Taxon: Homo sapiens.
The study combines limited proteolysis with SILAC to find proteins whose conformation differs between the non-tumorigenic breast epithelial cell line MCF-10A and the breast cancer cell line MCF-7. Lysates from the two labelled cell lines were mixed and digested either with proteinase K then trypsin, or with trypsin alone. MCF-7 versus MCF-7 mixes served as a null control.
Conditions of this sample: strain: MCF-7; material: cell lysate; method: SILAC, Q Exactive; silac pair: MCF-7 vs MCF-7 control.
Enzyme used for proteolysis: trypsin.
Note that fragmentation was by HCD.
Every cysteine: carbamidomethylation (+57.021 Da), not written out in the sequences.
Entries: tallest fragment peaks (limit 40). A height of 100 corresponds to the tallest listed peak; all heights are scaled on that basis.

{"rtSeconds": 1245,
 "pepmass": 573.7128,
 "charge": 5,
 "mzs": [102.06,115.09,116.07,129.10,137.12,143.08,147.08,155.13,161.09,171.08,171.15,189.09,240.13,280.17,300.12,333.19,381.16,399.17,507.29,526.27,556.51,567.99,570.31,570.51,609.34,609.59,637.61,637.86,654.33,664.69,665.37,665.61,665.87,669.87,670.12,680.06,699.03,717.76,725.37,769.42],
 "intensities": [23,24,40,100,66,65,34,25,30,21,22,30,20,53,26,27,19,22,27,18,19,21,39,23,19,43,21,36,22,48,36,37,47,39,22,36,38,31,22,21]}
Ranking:
* STEIKWKSGKDLTKRSSQTQNKASR | tentative, 60%
Assigned peaks: 333.19 y(3) +ASR, 664.69 y(18)³⁺, 769.42 y(20)³⁺ +WK, 189.09 b(2) +ST, 171.08 b(2)-H2O, 300.12 b(3)-H2O, 161.09 a(2), 570.31 prec-NH3⁵⁺, 102.06 imm(E), 570.51 prec-NH3⁵⁺ isotope